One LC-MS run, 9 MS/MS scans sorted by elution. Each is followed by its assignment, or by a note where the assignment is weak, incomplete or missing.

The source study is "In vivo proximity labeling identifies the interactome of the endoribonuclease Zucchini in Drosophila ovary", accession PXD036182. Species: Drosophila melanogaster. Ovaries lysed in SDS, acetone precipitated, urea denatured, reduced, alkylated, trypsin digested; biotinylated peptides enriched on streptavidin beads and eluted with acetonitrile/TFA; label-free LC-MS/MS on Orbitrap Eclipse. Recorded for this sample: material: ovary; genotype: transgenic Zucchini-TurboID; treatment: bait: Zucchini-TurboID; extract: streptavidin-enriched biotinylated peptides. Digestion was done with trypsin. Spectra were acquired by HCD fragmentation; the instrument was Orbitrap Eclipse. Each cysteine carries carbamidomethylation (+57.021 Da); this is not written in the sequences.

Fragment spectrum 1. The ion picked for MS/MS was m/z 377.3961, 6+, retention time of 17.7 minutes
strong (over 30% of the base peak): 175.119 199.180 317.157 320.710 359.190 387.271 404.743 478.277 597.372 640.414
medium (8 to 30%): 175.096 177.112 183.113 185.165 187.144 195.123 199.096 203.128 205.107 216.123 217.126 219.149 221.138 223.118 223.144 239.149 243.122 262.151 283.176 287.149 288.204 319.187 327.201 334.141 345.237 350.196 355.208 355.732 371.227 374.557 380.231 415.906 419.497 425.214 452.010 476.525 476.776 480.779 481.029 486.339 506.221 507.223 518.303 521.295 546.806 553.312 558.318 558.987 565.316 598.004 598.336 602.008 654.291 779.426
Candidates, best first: unidentified

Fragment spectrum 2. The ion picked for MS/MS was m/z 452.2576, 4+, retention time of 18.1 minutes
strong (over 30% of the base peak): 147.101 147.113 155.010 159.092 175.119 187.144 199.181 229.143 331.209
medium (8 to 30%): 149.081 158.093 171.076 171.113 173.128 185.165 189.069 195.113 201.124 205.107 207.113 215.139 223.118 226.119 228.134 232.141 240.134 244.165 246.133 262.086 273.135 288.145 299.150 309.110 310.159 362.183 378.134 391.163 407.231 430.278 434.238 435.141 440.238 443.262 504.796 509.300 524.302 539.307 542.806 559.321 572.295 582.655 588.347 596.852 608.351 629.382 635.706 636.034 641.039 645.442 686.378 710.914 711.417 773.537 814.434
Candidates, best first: no confident match

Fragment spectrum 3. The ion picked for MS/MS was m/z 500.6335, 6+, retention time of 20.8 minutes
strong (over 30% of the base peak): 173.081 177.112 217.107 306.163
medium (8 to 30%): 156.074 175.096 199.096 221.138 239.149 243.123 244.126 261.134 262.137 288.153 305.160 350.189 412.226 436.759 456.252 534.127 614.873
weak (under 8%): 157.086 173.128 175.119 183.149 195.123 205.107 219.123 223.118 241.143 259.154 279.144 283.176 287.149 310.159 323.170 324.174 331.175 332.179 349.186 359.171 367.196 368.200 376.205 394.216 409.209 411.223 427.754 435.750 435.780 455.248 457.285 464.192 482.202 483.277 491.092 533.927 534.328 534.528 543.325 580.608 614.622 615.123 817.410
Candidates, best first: none found

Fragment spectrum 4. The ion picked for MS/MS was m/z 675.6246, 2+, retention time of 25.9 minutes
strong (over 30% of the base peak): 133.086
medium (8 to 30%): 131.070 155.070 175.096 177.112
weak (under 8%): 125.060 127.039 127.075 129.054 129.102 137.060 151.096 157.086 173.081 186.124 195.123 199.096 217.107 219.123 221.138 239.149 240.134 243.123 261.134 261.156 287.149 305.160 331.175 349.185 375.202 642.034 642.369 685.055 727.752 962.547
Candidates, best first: unidentified

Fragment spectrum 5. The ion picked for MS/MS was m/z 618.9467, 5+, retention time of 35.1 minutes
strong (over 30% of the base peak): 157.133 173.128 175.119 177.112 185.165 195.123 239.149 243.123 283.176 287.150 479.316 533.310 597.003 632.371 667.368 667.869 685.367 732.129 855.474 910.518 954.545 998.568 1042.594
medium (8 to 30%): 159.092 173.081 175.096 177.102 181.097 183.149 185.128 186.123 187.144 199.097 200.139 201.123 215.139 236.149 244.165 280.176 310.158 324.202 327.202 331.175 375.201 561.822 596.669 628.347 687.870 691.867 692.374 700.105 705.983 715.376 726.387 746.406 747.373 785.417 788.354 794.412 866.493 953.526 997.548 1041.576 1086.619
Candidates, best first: not identified

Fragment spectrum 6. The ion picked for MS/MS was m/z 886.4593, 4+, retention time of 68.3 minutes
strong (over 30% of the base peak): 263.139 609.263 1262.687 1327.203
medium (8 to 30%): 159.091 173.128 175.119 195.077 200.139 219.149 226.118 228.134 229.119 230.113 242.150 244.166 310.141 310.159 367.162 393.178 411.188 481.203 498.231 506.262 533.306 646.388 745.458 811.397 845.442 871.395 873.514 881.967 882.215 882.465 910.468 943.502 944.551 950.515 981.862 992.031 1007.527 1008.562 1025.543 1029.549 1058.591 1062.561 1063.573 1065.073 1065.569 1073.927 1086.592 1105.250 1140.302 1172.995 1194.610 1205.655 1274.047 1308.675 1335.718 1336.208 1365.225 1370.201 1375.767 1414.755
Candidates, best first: unidentified
Part of the spectrum fits: FVPSVDINANVQIGFNAQVLSTGLR (3+), giving 175.12 y1; 533.31 y5; 646.39 y6; 745.46 y7; 873.51 y8; 944.55 y9; 1058.59 y10; 1262.69 y12; 1375.77 y13

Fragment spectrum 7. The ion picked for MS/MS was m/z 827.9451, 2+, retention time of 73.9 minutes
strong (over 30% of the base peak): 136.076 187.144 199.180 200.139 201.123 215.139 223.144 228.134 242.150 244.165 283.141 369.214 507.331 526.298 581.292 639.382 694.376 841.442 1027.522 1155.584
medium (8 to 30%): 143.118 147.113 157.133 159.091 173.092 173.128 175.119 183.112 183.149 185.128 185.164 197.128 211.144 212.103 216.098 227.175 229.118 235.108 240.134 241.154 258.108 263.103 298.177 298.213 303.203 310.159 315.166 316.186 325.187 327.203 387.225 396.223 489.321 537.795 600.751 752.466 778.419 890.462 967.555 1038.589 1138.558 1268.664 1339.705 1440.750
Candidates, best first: unidentified

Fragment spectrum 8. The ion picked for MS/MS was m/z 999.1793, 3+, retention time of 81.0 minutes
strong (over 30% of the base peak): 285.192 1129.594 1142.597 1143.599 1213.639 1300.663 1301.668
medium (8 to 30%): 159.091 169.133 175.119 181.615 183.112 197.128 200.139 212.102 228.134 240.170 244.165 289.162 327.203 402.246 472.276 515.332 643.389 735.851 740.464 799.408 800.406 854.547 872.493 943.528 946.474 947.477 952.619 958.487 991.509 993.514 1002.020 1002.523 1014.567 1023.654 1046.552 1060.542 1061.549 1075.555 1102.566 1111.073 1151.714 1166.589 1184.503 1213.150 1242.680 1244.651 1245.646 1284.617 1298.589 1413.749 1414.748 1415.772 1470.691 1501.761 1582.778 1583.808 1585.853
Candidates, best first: {"[Acetyl]-VKPPFYAM[Oxidation]YEQGLISAPVFSFYLNR": "low", "VK[Acetyl]PPFYAM[Oxidation]YEQGLISAPVFSFYLNR": "very low"}
The doubt is over which residue is modified.
Protein: Cathepsin D (cathD, Q7K485)
Labelled peaks, assuming the first: 175.12 y1; 289.16 y2; 402.25 y3; 799.41 y6; 800.41 y6 M+1; 946.47 y7; 947.48 y7 M+1; 1002.52 y17^2; 1142.60 y9; 1213.64 y10; 1300.66 y11; 1413.75 y12; 1582.78 b13
Probable second peptide in the scan: EAVWFLSNITAGNQSQVQAVINVGLLPK (3+), giving 244.17 y2; 740.46 y7; 952.62 y9; 1023.65 y10; 1060.54 b9; 1151.71 y11

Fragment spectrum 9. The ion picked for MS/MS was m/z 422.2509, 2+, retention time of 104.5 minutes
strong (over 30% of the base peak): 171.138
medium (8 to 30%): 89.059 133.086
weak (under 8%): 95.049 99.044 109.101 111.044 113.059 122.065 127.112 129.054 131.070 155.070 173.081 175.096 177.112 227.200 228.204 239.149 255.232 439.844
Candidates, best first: unassigned